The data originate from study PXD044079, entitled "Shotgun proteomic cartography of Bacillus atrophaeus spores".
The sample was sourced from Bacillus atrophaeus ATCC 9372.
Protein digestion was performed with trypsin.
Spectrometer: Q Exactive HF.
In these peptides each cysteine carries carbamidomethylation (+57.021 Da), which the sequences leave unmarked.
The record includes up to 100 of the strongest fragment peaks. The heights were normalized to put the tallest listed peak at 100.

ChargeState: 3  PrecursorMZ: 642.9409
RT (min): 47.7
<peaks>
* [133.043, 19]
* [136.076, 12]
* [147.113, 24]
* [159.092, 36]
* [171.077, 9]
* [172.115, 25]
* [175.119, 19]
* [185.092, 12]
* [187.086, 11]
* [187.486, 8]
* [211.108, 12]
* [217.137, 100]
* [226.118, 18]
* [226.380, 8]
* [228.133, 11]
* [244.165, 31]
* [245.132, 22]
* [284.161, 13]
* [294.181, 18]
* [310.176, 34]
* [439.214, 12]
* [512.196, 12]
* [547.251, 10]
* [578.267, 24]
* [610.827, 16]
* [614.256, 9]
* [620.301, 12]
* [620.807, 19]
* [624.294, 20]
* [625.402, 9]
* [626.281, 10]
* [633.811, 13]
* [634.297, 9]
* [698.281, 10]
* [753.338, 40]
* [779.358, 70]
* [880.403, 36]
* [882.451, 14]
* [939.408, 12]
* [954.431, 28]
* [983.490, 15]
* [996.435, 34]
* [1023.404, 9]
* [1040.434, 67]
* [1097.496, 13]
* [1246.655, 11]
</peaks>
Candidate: DKEGGNNDTGWENAEYK
Est. probability: 99%
Matched intensity: 29%
Backbone bonds with an ion: 9 of 16
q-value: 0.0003
From protein: Oligopeptide ABC transporter (Binding lipoprotein) (BATR1942_03350, A0ABM5LUU7)
Position in protein: 462-478
Protein's organism: Bacillus atrophaeus
Neutral mass: 1925.801 Da
Order not fixed by the main ion series: D1-E3, G4-D8, N13-A14
Fragment ions: immonium Y at 136.076, y1 at 147.113, immonium W at 159.092, b3++ at 187.086, y3-H2O++ at 211.108, b2-H2O at 226.118, y2 at 310.176, y3 at 439.214, y5 at 624.294, b7-NH3 at 698.281, y6 at 753.338, y7 at 939.408, y8 at 996.435, y9 at 1097.496